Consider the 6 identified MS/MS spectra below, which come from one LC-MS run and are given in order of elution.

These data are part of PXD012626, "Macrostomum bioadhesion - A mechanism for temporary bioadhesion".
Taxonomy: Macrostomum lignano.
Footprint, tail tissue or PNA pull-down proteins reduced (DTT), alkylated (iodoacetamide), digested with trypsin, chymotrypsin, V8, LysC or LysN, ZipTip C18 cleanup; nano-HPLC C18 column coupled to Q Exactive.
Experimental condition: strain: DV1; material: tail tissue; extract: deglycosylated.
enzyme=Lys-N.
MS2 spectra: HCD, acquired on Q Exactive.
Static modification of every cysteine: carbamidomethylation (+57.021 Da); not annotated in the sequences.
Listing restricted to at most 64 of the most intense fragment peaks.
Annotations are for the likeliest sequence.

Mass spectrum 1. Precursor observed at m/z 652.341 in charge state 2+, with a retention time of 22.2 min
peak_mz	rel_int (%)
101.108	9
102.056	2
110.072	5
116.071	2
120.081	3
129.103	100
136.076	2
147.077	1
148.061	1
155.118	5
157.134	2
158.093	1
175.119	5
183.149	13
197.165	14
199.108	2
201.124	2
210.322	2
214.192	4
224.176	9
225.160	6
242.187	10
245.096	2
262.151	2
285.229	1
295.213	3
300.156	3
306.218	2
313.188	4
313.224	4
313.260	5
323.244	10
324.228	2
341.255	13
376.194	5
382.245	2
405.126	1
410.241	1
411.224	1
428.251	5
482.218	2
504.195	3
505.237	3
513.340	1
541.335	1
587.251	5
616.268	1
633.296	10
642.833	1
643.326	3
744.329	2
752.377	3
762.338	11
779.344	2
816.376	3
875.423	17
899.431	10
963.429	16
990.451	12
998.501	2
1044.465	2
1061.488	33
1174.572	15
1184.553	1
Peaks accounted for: 175.12 [y1], 262.15 [y2], 376.19 [y3], 505.24 [y4], 633.30 [y5], 762.34 [y6], 875.42 [y7], 990.45 [y8], 1061.49 [y9], 1174.57 [y10], 242.19 [b2], 313.22 [b3], 428.25 [b4], 541.34 [b5], 158.09 [y1-NH3], 616.27 [y5-NH3], 744.33 [y6-H2O], 1044.47 [y9-NH3], 224.18 [b2-H2O], 225.16 [b2-NH3], 295.21 [b3-H2O], 410.24 [b4-H2O], 411.22 [b4-NH3], 101.11 [a1], 214.19 [a2], 285.23 [a3], 513.34 [a5], 642.83 [p-H2O(2+)], 643.33 [p-NH3(2+)], 300.16 [int LAD], 102.06 [immonium E]
Sequence: KLADLEQENSR isolated at M+1 [99%]
Modified residues: none

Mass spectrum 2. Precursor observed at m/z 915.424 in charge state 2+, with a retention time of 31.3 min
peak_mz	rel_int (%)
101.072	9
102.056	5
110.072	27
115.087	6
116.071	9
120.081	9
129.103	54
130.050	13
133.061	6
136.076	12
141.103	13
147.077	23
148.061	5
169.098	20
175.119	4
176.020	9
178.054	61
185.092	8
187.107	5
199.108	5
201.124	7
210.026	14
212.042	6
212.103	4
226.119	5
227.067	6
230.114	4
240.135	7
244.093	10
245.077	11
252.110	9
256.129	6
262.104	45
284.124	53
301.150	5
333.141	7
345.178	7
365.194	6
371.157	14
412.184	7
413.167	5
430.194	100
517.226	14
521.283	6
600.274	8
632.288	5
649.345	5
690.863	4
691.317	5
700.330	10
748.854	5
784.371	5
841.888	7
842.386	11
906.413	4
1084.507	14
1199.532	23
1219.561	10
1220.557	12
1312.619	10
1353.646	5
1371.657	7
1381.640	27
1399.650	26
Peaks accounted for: 147.08 [y1], 262.10 [y2], 333.14 [y3], 430.19 [y4], 517.23 [y5], 1084.51 [b9], 1199.53 [b10], 600.27 [b10(2+)], 1312.62 [b11], 1399.65 [b12], 700.33 [b12(2+)], 748.85 [b13(2+)], 784.37 [b14(2+)], 841.89 [b15(2+)], 130.05 [y1-NH3], 244.09 [y2-H2O], 245.08 [y2-NH3], 412.18 [y4-H2O], 413.17 [y4-NH3], 199.11 [b2-NH3], 1381.64 [b12-H2O], 1371.66 [a12], 906.41 [p-NH3(2+)], 141.10 [int PA-CO], 169.10 [int PA], 185.09 [int SP], 201.12 [int LS], 256.13 [int SPA], 284.12 [int PAD], 371.16 [int SPAD], 101.07 [immonium Q], 102.06 [immonium E], 120.08 [immonium F], 136.08 [immonium Y], 842.39 [b15(2+) iso1]
Sequence: KSYTGREFDDLSPADQ isolated at M+1 [90%]
Modified residues: none

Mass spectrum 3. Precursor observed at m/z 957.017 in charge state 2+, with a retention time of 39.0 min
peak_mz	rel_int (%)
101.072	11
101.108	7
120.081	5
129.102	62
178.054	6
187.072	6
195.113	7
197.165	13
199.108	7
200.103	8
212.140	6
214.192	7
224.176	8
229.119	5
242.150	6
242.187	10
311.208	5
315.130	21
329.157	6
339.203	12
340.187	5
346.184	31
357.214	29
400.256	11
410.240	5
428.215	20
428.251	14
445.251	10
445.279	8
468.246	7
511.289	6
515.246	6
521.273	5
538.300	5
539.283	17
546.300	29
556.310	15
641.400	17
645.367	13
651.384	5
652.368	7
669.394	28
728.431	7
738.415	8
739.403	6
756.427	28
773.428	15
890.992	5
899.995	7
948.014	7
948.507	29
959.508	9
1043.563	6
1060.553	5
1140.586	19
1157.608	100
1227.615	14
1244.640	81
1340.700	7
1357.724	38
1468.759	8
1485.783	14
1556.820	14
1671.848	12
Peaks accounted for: 346.18 [y3], 445.25 [y4], 546.30 [y5], 645.37 [y6], 773.43 [y7], 959.51 [y8], 1060.55 [y9], 1157.61 [y10], 1244.64 [y11], 1357.72 [y12], 1485.78 [y13], 1556.82 [y14], 1671.85 [y15], 242.19 [b2], 357.21 [b3], 428.25 [b4], 556.31 [b5], 669.39 [b6], 756.43 [b7], 890.99 [b16(2+)], 329.16 [y3-NH3], 1227.62 [y11-NH3], 1340.70 [y12-NH3], 224.18 [b2-H2O], 339.20 [b3-H2O], 340.19 [b3-NH3], 410.24 [b4-H2O], 538.30 [b5-H2O], 539.28 [b5-NH3], 651.38 [b6-H2O], 652.37 [b6-NH3], 738.42 [b7-H2O], 739.40 [b7-NH3], 101.11 [a1], 214.19 [a2], 400.26 [a4], 641.40 [a6], 728.43 [a7], 948.01 [p-H2O(2+)], 948.51 [p-NH3(2+)], 187.07 [int DA], 199.11 [int PT], 200.10 [int AQ], 229.12 [int LD], 242.15 [int QL], 315.13 [int DAQ], 428.22 [int LDAQ], 101.07 [immonium Q]
Sequence: KLDAQLSPTWQVTVGRN [99%]
Modified residues: none

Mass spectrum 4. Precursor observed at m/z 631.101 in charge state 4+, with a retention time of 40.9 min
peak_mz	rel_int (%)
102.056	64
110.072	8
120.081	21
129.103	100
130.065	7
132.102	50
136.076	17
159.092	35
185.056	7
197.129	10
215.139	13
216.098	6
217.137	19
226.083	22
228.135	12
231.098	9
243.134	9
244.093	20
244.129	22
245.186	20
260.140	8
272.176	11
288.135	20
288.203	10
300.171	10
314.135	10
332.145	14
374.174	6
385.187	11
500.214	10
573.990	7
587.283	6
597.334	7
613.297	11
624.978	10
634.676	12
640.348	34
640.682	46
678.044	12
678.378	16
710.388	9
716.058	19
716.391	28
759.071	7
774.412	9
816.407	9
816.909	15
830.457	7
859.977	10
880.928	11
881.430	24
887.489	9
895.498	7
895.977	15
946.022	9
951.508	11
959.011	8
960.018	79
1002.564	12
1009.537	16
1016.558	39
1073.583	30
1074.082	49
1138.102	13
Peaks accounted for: 132.10 [y1], 245.19 [y2], 859.98 [b15(2+)], 895.50 [b16(2+)], 597.33 [b16(3+)], 960.02 [b17(2+)], 640.35 [b17(3+)], 1016.56 [b18(2+)], 678.04 [b18(3+)], 1073.58 [b19(2+)], 716.06 [b19(3+)], 1138.10 [b20(2+)], 759.07 [b20(3+)], 951.51 [b17-NH3(2+)], 102.06 [immonium E], 110.07 [immonium H], 640.68 [b17(3+) iso1], 678.38 [b18(3+) iso1], 716.39 [b19(3+) iso1], 1074.08 [b19(2+) iso1]
Sequence: KTVTPRHIMLGVRNDAELNELL isolated at M+2 [90%]
Modified residues: none

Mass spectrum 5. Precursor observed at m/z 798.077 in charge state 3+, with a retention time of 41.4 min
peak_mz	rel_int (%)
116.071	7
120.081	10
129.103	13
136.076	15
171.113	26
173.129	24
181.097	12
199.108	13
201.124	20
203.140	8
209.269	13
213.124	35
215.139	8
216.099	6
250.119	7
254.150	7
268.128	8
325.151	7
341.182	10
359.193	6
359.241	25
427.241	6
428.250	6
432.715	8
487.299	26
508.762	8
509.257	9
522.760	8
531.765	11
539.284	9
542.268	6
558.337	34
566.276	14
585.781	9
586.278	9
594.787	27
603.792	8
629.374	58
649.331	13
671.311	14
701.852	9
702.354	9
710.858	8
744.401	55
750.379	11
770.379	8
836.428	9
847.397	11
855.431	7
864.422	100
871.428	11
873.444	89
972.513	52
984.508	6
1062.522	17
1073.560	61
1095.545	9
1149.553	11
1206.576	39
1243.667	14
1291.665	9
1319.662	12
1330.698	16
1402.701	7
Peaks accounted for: 203.14 [y2], 359.24 [y3], 487.30 [y4], 558.34 [y5], 629.37 [y6], 744.40 [y7], 873.44 [y8], 972.51 [y9], 1073.56 [y10], 1243.67 [y12], 1330.70 [y13], 649.33 [b5], 750.38 [b6], 864.42 [b7], 432.72 [b7(2+)], 1062.52 [b9], 531.77 [b9(2+)], 1149.55 [b10], 1206.58 [b11], 603.79 [b11(2+)], 1319.66 [b12], 710.86 [b13(2+)], 1095.55 [b20(2+)], 855.43 [y8-H2O], 984.51 [y19-H2O(2+)], 847.40 [b7-NH3], 522.76 [b9-H2O(2+)], 566.28 [b10-H2O(2+)], 594.79 [b11-H2O(2+)], 1402.70 [b13-H2O], 701.85 [b13-H2O(2+)], 836.43 [a7], 1291.67 [a12], 171.11 [int GL], 173.13 [int TV-CO], 181.10 [int PT-H2O], 199.11 [int PT], 201.12 [int TV], 215.14 [int LT], 216.10 [int TN], 359.19 [int TSGL], 427.24 [int AAQR], 136.08 [immonium Y], 702.35 [b13-H2O(2+) iso1]
Sequence: YSRLETNPTSGLTVEDAAQRLA [99%]
Modified residues: none

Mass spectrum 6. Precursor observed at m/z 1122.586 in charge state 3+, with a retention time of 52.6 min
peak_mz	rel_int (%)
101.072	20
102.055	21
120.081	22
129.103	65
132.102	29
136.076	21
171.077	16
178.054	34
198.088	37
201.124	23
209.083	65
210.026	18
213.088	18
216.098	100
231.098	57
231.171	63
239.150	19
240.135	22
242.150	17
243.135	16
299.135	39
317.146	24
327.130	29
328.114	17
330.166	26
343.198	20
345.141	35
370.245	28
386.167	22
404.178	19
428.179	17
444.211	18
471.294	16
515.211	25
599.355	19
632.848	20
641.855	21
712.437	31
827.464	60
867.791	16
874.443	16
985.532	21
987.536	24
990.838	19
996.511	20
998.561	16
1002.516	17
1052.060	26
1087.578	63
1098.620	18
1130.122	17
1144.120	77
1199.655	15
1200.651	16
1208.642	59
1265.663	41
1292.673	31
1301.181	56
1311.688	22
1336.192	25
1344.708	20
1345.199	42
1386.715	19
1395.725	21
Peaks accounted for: 132.10 [y1], 231.17 [y2], 370.25 [b3], 471.29 [b4], 599.36 [b5], 712.44 [b6], 827.46 [b7], 985.53 [b9], 1098.62 [b10], 1199.66 [b11], 987.54 [b17(2+)], 1052.06 [b18(2+)], 1087.58 [b19(2+)], 1144.12 [b20(2+)], 1208.64 [b21(2+)], 1265.66 [b22(2+)], 1301.18 [b23(2+)], 1344.71 [b24(2+)], 239.15 [b2-H2O], 240.14 [b2-NH3], 641.86 [b12-H2O(2+)], 1292.67 [b23-NH3(2+)], 1336.19 [b24-NH3(2+)], 1386.72 [b25-NH3(2+)], 198.09 [int TN-H2O], 213.09 [int TE-H2O], 216.10 [int TN], 231.10 [int TE], 242.15 [int QL], 243.14 [int IE], 299.14 [int TNT-H2O], 317.15 [int TNT], 327.13 [int NTE-H2O], 330.17 [int TEV], 343.20 [int QLT], 345.14 [int NTE], 404.18 [int STNT], 444.21 [int NTEV], 101.07 [immonium Q], 102.06 [immonium E], 120.08 [immonium F], 1200.65 [b11 iso1], 1345.20 [b24(2+) iso1]
Sequence: KQLTQIDGTLTTIEFQREALENASTNTEVL isolated at M+2 [98%]
Modified residues: none